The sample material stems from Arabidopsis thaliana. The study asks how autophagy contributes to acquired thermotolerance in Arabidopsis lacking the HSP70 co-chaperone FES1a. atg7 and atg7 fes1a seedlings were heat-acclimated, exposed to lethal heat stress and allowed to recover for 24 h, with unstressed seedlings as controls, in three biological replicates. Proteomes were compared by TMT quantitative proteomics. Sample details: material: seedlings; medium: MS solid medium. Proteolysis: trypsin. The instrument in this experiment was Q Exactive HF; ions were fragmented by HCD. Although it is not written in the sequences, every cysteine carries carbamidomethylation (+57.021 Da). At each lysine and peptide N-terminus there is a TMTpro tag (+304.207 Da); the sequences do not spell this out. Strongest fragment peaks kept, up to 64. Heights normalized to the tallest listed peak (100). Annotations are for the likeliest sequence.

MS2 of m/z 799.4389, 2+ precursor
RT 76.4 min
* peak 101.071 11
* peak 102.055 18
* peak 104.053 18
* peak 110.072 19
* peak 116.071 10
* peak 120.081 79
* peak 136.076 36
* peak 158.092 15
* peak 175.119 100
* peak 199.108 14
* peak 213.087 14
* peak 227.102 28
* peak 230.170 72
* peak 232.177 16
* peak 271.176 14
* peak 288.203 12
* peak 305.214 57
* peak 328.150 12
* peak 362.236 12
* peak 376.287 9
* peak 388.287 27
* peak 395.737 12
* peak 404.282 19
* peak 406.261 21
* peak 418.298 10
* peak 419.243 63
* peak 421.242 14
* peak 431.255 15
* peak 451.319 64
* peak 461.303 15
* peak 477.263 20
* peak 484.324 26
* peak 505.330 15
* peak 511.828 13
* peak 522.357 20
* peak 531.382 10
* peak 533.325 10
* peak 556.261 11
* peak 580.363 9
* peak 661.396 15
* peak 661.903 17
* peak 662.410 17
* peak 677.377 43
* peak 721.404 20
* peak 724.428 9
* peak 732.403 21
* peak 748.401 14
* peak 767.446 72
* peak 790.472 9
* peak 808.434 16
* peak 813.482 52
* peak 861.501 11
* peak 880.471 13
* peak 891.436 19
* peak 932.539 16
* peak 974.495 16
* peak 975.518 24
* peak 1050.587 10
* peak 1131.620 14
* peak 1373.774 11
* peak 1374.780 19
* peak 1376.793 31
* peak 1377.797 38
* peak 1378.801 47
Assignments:
mz,ion
175.119,y1 +R
288.203,y2 +I
406.261,b1 +T
505.330,b2 +V
721.404,b4 +TD
808.434,b5 +S
158.092,y1-NH3
271.176,y2-NH3
484.324,y4-CH4SO
813.482,y7-CH4SO
974.495,y8-H2O
767.446,precursor-CH4SO 2+
102.055,imm E
104.053,imm M
305.214,whole tag
Best match: TVTDSLEM[+15.9949]LIR
Est. probability: 90%
Modified residues: oxidation on M8; Elemental formula: C62[13C]7H121N15[15N]2O23S; Precursor mass error: -5.3 ppm; Matched intensity: 31%; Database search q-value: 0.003